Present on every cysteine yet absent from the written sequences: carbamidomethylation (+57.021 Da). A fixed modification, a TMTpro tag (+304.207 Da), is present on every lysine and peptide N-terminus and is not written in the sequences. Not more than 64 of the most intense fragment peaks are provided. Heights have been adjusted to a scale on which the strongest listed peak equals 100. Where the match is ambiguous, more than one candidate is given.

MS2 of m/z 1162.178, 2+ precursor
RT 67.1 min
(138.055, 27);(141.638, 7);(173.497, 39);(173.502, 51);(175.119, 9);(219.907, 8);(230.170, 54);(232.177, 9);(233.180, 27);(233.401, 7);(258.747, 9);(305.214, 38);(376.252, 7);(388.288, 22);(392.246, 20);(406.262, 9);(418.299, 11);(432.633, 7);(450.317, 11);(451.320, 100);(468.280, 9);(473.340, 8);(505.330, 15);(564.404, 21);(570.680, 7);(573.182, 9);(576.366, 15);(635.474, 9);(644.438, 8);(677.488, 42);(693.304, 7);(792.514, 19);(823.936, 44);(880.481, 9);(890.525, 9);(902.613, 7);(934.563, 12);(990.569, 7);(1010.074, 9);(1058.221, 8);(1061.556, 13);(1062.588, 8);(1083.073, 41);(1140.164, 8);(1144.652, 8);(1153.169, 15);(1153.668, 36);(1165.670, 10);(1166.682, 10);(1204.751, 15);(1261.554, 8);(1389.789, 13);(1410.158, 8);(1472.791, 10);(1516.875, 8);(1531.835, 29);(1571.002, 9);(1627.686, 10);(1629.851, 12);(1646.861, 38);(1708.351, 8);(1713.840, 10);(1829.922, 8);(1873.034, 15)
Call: SLATTRPTVNADDLLK 99%
Modified residues: only the fixed ones | Intensity explained: 45% | Species: Rattus norvegicus | Measured neutral mass: 2322.341 Da
Fragment annotation:
(138.055, 27) <?>;(141.638, 7) <?>;(173.497, 39) <?>;(173.502, 51) <?>;(175.119, 9) <?>;(219.907, 8) <?>;(230.170, 54) <?>;(232.177, 9) <?>;(233.180, 27) <?>;(233.401, 7) <?>;(258.747, 9) <?>;(305.214, 38) <intact tag>;(376.252, 7) <?>;(388.288, 22) <?>;(392.246, 20) <b1>;(406.262, 9) <?>;(418.299, 11) <?>;(432.633, 7) <?>;(450.317, 11) <?>;(451.320, 100) <y1>;(468.280, 9) <?>;(473.340, 8) <?>;(505.330, 15) <b2>;(564.404, 21) <y2>;(570.680, 7) <?>;(573.182, 9) <?>;(576.366, 15) <b3>;(635.474, 9) <?>;(644.438, 8) <?>;(677.488, 42) <y3>;(693.304, 7) <?>;(792.514, 19) <y4>;(823.936, 44) <b13++>;(880.481, 9) <b14++>;(890.525, 9) <?>;(902.613, 7) <?>;(934.563, 12) <b6>;(990.569, 7) <?>;(1010.074, 9) <?>;(1058.221, 8) <?>;(1061.556, 13) <?>;(1062.588, 8) <?>;(1083.073, 41) <?>;(1140.164, 8) <?>;(1144.652, 8) <?>;(1153.169, 15) <prec-H2O++>;(1153.668, 36) <prec-NH3++>;(1165.670, 10) <?>;(1166.682, 10) <?>;(1204.751, 15) <?>;(1261.554, 8) <?>;(1389.789, 13) <y10>;(1410.158, 8) <?>;(1472.791, 10) <?>;(1516.875, 8) <?>;(1531.835, 29) <b12>;(1571.002, 9) <?>;(1627.686, 10) <?>;(1629.851, 12) <b13-NH3>;(1646.861, 38) <b13>;(1708.351, 8) <?>;(1713.840, 10) <?>;(1829.922, 8) <?>;(1873.034, 15) <b15>

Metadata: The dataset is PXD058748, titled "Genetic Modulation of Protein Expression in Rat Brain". The sample was sourced from Rattus norvegicus. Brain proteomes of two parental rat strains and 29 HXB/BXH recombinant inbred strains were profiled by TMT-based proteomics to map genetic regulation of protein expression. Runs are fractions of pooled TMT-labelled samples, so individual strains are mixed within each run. Recorded for this sample: material: whole brain. The protease here was trypsin. Instrument = Orbitrap Fusion; fragmentation = HCD.